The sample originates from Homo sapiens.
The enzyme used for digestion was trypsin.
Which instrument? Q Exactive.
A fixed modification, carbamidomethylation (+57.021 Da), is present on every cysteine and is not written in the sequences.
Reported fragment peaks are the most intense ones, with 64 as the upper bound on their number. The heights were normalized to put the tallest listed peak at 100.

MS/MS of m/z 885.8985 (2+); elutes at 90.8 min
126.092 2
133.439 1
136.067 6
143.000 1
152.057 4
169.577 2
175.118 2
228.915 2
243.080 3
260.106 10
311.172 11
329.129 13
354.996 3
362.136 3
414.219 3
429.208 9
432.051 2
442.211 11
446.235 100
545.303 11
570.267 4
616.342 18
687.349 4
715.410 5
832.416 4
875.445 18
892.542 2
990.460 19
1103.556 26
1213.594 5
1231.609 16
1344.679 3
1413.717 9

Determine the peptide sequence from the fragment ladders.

The uncharged mass of the precursor at m/z 885.8985 (2+) is 1769.782 Da.

y-ion series, C-terminus onward, starting at 19.018 (water plus a proton):
y1 175.118: +156.100 = R
y ion 446.235: +271.117 = maybe D + R; order not shown
y ion 545.303: +99.068 = V
y ion 616.342: +71.039 = A
y ion 715.410: +99.068 = V
y ion 875.445: +160.035 = C(+57.02)
y ion 990.460: +115.015 = D
y ion 1103.556: +113.096 = L/I
y ion 1231.609: +128.053 = Q
y ion 1344.679: +113.070 = L/I
Remainder from the last y ion to MH+: 426.11 = an unread stretch

Partial sequence: <426.11>LQLDCVAV<271.117>R. Each L may be isoleucine.

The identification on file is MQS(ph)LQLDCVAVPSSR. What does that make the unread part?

MQS(ph) weighs 426.097, for the gap of 426.11.
PSS weighs 271.117, for the gap of 271.117.
The whole peptide comes to 1769.784 Da, against 1769.782 measured.

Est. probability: 99%
Interpreted peaks: 175.118 = y1, 243.080 = b2-NH3, 260.106 = b2, 329.129 = b3-H3PO4, 429.208 = y4-NH3, 442.211 = b4-H3PO4, 446.235 = y4, 545.303 = y5, 570.267 = b5-H3PO4, 616.342 = y6, 715.410 = y7, 875.445 = y8, 990.460 = y9, 1103.556 = y10, 1213.594 = y11-H2O, 1231.609 = y11, 1344.679 = y12, 1413.717 = y13-H3PO4